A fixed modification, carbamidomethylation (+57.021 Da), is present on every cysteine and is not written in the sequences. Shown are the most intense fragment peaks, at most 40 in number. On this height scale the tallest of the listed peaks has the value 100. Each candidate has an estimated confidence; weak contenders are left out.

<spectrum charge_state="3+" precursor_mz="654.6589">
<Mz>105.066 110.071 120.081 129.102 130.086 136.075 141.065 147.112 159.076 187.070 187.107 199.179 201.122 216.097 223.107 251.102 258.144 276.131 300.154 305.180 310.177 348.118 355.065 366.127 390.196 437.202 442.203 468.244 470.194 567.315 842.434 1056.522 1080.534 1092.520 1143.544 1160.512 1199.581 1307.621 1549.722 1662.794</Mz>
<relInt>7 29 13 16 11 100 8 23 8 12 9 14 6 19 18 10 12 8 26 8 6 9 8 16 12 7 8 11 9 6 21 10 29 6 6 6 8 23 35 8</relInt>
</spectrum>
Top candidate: none found

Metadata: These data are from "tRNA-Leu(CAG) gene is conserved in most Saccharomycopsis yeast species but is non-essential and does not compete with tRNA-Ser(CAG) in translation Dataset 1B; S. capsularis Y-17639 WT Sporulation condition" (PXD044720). The sample originates from Saccharomycopsis capsularis. Conditions of this sample: strain: Y-17639; genotype: wild type; material: cells; medium: YM agar; time: 24 days; condition: sporulation. The peptides come from proteins digested with trypsin. The instrument used was Q Exactive. Processing: isotope clusters collapsed and converted to charge 1; other peaks left as measured.